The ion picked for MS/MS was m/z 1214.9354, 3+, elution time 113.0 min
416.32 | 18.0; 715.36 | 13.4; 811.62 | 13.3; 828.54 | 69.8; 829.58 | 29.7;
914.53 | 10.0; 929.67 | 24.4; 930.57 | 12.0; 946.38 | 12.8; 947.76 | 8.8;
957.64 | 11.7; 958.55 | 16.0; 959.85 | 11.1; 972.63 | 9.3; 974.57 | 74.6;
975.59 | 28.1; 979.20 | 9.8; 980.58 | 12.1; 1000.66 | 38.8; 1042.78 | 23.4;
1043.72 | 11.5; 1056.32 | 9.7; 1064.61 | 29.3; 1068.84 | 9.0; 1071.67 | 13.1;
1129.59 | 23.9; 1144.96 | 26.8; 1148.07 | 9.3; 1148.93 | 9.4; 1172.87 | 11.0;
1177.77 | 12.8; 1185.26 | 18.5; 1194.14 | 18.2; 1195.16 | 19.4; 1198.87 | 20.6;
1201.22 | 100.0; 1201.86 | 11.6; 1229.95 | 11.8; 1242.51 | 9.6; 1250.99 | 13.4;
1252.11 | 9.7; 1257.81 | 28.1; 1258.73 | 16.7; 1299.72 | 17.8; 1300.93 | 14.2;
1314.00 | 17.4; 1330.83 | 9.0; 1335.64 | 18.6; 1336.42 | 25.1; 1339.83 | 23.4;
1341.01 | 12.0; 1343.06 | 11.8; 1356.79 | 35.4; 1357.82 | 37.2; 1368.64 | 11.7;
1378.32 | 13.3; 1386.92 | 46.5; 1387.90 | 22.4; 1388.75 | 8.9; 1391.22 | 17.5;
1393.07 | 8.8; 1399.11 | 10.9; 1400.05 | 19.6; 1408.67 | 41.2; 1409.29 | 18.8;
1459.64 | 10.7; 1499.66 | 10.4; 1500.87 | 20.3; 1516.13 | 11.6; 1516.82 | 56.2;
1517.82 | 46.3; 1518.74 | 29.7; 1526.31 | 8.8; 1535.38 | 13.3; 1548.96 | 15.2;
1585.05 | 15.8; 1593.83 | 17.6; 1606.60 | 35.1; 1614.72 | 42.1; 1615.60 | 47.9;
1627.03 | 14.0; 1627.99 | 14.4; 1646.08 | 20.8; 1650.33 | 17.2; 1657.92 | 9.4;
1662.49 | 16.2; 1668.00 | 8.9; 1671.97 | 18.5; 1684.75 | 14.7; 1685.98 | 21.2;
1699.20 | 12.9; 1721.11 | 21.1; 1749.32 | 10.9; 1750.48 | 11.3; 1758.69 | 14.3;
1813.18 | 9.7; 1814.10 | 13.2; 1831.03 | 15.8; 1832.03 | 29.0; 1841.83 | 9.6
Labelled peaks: no ion series assigned
Best match: unassigned
Observed mass: 3641.784 Da

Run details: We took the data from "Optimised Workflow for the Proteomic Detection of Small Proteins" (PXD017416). Origin (species): Bacillus subtilis subsp. subtilis str. 168. Experimental condition: strain: 168 trp+; material: cells; extract: Lys-C digest; method: LTQ Orbitrap Elite, CID. Ions fragmented via CID. Expect fragment mass errors of up to 0.5 m/z.